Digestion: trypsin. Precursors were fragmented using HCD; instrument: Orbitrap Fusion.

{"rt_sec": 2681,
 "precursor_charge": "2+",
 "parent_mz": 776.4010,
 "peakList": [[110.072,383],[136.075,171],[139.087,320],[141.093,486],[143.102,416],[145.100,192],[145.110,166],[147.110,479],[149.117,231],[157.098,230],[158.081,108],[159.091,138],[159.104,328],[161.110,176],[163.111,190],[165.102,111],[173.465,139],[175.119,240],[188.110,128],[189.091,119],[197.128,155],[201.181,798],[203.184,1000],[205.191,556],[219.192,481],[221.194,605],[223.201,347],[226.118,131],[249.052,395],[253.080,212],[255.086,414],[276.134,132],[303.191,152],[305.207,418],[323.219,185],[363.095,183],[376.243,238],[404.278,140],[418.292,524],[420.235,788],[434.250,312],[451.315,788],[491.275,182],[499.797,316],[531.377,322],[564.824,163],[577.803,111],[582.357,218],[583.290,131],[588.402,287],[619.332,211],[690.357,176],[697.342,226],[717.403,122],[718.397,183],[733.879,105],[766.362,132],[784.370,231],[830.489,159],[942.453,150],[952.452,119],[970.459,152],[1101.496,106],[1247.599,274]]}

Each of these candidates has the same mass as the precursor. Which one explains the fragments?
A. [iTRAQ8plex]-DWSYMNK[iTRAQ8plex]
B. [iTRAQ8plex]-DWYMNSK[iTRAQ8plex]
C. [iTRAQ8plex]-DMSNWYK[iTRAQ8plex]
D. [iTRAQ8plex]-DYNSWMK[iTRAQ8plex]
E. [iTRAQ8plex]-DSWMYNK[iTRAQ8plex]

[iTRAQ8plex]-DYNSWMK[iTRAQ8plex], candidate D. b and y ions matched: 3 for A, 3 for B, 3 for C, 7 for D and 3 for E.

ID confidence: confident, 98%
Matched peaks: 136.075 is imm Y; 159.091 is imm W; 420.235 is b1; 451.315 is y1; 582.357 is y2; 583.290 is b2; 697.342 is b3; 766.362 is b4-H2O; 784.370 is b4; 942.453 is a5; 952.452 is b5-H2O; 970.459 is b5; 1101.496 is b6